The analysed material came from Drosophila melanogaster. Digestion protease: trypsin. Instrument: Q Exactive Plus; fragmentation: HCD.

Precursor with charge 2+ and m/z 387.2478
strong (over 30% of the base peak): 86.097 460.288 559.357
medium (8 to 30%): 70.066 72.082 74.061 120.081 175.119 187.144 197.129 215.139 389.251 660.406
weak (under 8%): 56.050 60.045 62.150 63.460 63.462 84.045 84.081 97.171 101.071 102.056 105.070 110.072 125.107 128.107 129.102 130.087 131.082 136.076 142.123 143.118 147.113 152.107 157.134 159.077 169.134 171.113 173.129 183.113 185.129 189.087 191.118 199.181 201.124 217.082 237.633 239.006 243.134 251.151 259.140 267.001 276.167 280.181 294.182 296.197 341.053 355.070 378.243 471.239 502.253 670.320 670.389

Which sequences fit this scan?
* LTVAITR (0.99)

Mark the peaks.
72.082 imm. V; 74.061 imm. T; 86.097 imm. L/I; 143.118 int. VA-CO; 157.134 int. AI-CO; 171.113 int. VA; 173.129 int. TV-CO; 175.119 y1; 183.113 int. TV-H2O; 185.129 int. AI; 187.144 a2; 197.129 b2-H2O; 201.124 int. TV; 215.139 b2; 259.140 y2-NH3; 276.167 y2; 280.181 y5++; 296.197 b3-H2O; 378.243 parent-H2O++; 389.251 y3; 460.288 y4; 559.357 y5; 660.406 y6

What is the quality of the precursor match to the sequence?
Compared with the calculated m/z (387.2476), the error amounts to +0.5 ppm.

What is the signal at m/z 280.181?
The peak at m/z 280.181 comes from y5++, that is, the last 5 residues (VAITR), charge 2+.